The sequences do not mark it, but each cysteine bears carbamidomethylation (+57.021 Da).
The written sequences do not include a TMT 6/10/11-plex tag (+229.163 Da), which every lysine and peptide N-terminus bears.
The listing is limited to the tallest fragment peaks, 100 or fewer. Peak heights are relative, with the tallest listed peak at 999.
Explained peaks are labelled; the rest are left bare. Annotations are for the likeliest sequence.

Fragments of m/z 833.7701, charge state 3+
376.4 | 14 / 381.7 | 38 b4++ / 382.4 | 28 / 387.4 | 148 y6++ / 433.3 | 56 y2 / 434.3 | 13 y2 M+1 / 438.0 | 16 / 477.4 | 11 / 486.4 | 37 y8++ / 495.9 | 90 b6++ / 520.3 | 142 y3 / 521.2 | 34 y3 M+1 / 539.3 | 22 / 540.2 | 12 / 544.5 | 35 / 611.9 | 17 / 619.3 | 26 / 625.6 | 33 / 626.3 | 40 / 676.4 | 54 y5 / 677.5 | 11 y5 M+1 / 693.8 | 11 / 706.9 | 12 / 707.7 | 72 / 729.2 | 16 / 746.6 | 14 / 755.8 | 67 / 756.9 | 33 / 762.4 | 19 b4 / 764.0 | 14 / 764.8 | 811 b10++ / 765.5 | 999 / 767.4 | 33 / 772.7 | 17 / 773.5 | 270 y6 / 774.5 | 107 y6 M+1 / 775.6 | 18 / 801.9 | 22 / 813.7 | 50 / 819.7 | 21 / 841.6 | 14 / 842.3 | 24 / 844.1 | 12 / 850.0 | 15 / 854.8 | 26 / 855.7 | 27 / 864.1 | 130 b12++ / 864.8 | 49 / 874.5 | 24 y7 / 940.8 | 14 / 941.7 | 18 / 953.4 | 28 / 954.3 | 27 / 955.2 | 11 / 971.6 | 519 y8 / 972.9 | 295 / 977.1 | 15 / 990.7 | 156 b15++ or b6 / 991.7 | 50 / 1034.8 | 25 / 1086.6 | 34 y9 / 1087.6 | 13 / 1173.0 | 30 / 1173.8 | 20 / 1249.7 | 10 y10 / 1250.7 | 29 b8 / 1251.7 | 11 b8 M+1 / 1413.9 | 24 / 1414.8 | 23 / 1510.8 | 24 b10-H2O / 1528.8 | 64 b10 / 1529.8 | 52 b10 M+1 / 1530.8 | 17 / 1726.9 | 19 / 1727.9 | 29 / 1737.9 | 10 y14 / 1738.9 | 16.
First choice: NRFDVEPYYDPTPGVSGK
ID confidence: firm, 99%
Competing matches: none close
Elemental formula: C108[13C]8H173N25[15N]2O34
Precursor mass error: +1.5 ppm
Bonds covered: 10 of 17
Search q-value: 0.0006

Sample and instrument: The sample was obtained from Paratrimastix pyriformis. Sample details: material: cells; tmt channels: differential centrifugation subcellular fractions (LOPIT). Enzyme: trypsin. How were the spectra acquired? On Orbitrap Fusion, using CID. Expect fragment mass errors of up to 0.5 m/z.